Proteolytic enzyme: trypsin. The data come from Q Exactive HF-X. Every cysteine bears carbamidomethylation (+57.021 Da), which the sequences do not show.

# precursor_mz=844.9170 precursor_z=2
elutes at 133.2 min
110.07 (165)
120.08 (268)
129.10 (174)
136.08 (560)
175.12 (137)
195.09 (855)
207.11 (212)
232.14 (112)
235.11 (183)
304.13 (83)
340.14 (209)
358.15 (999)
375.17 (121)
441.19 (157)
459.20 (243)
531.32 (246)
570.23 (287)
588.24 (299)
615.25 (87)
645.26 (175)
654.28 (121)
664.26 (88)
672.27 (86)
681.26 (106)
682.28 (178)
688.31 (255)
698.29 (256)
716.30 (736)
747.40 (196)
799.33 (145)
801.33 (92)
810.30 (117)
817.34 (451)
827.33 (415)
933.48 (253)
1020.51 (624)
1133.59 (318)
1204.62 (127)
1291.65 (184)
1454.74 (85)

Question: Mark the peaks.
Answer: 175.12: y1; 232.14: y2; 531.32: y5; 747.40: y7; 933.48: y8; 1020.51: y9; 1133.59: y10; 1204.62: y11; 1291.65: y12; 1454.74: y13; 235.11: b2; 207.11: a2; 375.17: int(SWT); 136.08: imm Y

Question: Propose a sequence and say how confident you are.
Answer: AYYSALSWTDSLVGR 99%

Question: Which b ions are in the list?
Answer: b2.